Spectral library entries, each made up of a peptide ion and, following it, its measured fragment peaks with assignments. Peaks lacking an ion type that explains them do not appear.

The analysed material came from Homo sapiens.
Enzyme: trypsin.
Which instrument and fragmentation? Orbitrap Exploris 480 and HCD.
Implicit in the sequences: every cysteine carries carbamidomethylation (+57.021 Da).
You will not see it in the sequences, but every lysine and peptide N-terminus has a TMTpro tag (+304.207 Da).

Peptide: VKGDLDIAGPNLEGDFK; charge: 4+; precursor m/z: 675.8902
(120.08, 197) immonium F
(155.08, 57) int GP
(184.11, 57) int PN-28
(212.10, 199) int PN
(269.12, 78) int GPN
(305.21, 62) whole tag
(325.19, 47) int PNL
(404.28, 46) b1
(418.80, 36) b2^2+
(451.32, 330) y1
(504.82, 221) b4^2+
(561.36, 47) b5^2+
(598.39, 184) y2
(618.88, 999) b6^2+
(710.94, 331) b8^2+
(713.42, 61) y3
(739.45, 269) b9^2+
(770.44, 254) y4
(844.99, 66) b11^2+
(899.48, 84) y5
Conf.: 0.99

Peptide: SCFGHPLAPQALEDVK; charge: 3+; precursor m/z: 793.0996
(110.07, 999) immonium H
(120.08, 125) immonium F
(183.15, 195) int PL-28
(211.14, 174) int PL
(226.12, 191) int PQ
(282.18, 82) int PLA
(297.16, 225) int APQ
(305.21, 297) whole tag
(392.25, 68) b1
(447.22, 621) b5^2+
(451.32, 551) y1
(495.74, 159) b6^2+
(550.39, 252) y2
(552.28, 225) b2
(587.80, 143) b8^2+
(665.41, 174) y3
(671.35, 75) a3
(699.34, 140) b3
(756.37, 640) b4
(865.43, 238) a5
(893.43, 389) b5
(907.54, 97) y5
(978.58, 105) y6
(1075.57, 58) a7
(1103.56, 92) b7
(1203.69, 130) y8
Conf.: 0.99

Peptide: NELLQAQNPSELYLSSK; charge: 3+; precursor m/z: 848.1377
(136.08, 253) immonium Y
(167.08, 198) int PS-18
(185.09, 152) int PS
(200.10, 143) int QA
(212.10, 88) int NP
(242.15, 105) int LQ
(243.11, 104) int QN
(296.12, 334) int PSE-18
(305.21, 209) whole tag
(314.13, 280) int PSE
(419.26, 115) b1
(427.22, 198) int PSEL
(451.32, 484) y1
(538.35, 492) y2
(548.30, 496) b2
(625.38, 993) y3
(633.39, 86) a3
(661.38, 999) b3
(738.47, 576) y4
(774.47, 883) b4
(901.53, 362) y5
(902.53, 809) b5
(973.56, 455) b6
(1014.62, 111) y6
(1101.62, 402) b7
(1215.67, 425) b8
Conf.: 0.99

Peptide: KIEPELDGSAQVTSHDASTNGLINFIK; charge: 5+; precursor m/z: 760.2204
(110.07, 128) immonium H
(120.08, 405) immonium F
(228.13, 87) int QV
(234.12, 135) int NF-28
(262.12, 61) int NF
(305.21, 60) whole tag
(425.80, 48) b2^2+
(451.32, 999) y1
(490.32, 278) b3^2+
(564.40, 563) y2
(603.37, 155) b5^2+
(659.91, 76) b6^2+
(711.47, 152) y3
(717.43, 180) b7^2+
(745.94, 59) b8^2+
(772.75, 174) b16^3+
(780.45, 51) b9-18^2+
(789.45, 99) b9^2+
(796.43, 119) b17^3+
(824.97, 95) b10^2+
(825.52, 143) y4
(889.00, 140) b11^2+
(938.54, 73) b12^2+
Conf.: 0.99